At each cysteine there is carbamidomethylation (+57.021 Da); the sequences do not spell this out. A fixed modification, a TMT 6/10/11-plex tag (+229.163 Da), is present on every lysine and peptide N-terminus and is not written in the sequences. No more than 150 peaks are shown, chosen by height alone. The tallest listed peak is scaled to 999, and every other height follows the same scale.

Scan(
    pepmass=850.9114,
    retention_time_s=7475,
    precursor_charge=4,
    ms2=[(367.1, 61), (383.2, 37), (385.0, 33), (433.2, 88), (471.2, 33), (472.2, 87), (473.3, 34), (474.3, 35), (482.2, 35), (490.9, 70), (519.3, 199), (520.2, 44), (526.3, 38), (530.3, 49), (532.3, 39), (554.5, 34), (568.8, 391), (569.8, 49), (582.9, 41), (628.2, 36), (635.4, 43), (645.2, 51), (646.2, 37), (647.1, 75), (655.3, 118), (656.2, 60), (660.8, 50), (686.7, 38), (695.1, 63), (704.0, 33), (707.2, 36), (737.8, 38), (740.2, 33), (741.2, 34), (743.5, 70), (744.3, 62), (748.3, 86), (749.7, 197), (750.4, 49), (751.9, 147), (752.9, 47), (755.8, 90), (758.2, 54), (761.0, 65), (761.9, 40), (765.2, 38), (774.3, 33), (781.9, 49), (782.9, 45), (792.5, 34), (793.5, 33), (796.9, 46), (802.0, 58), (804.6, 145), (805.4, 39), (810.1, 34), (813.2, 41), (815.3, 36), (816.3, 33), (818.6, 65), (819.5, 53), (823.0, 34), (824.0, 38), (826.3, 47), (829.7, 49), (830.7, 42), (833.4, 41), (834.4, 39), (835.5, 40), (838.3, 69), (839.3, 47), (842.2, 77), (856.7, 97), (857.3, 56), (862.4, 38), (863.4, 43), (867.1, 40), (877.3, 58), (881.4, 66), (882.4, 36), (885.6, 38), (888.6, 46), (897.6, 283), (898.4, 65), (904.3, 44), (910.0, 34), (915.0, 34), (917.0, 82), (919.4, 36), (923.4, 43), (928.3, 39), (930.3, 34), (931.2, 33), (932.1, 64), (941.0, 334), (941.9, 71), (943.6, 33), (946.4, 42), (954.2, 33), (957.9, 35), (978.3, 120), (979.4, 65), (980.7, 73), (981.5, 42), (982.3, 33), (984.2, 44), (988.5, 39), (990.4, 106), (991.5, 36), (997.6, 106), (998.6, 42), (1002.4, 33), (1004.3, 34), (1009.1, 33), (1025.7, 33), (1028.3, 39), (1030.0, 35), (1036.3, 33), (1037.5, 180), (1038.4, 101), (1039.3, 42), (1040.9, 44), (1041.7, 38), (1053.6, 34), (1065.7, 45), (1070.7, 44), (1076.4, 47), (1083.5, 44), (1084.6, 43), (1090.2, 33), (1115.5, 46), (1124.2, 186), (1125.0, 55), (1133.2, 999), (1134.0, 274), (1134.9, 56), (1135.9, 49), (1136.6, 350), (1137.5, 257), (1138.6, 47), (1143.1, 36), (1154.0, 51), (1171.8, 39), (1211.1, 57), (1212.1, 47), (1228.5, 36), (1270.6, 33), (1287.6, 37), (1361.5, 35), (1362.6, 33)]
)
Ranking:
1) PGAAEPEVGVPSSLSPSSPSSSWTETDVEER 99%
Modified residues: only the fixed ones | Theoretical neutral mass: 3399.6157 Da | Precursor error: +0.2 ppm | Bond coverage: 12 of 30 | Protein match: 2',5'-phosphodiesterase 12 (PDE12, Q6L8Q7) | Position in protein: 203-233 | Taxon: Homo sapiens
Peaks accounted for: y3 at 433.2 | b9++ at 519.3 | b4 at 526.3 | b10++ at 568.8 | b5 at 655.3 | b5 isotope at 656.2 | y6 at 748.3 | b15++ at 804.6 | y7 at 877.3 | b7 at 881.4 | b7 isotope at 882.4 | y16++ at 897.6 | y17++ at 941.0 | y8 at 978.3 | y18++ at 997.6 | b9 at 1037.5 | b9 isotope at 1038.4 | y21-H2O++ at 1124.2 | y21++ at 1133.2 | b10 at 1136.6 | b10 isotope at 1137.5

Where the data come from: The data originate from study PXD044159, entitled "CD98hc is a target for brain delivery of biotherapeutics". Organism(s): Homo sapiens. The peptides come from proteins digested with trypsin. Fragment spectra were generated by CID and measured on Orbitrap Fusion. Low-resolution MS/MS; allow 0.5 m/z on fragment masses.